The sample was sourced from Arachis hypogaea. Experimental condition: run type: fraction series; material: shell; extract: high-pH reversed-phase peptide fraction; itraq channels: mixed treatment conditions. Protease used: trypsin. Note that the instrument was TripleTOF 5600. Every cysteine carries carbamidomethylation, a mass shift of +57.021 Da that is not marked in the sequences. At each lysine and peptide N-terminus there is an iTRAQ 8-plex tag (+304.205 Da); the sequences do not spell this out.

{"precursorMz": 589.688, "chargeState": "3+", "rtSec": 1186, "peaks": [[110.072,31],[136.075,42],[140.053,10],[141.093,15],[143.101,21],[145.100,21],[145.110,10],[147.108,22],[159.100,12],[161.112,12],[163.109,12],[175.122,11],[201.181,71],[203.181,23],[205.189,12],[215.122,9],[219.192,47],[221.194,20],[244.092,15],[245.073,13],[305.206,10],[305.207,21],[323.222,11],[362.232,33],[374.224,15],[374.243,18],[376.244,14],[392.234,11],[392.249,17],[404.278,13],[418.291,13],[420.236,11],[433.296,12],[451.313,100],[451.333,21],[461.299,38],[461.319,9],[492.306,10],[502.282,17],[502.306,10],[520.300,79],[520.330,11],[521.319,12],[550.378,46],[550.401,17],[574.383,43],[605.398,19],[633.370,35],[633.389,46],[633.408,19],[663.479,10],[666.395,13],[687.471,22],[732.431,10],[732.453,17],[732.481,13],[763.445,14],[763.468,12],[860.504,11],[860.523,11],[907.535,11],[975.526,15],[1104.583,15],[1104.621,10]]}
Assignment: SQIVQDELVK
Estimated confidence: 99%
PTMs: only the fixed ones
Formula: C64[13C]14H135N19[15N]2O24
Calculated mass: 1766.0399 Da
Matched intensity: 29%
Neutral mass: 1766.042 Da
Ions assigned:
392.249 → b1
451.313 → y1
492.306 → a2
520.300 → b2
550.378 → y2
605.398 → a3
633.389 → b3
663.479 → y3
732.453 → b4
860.523 → b5
907.535 → y5
975.526 → b6
1104.583 → b7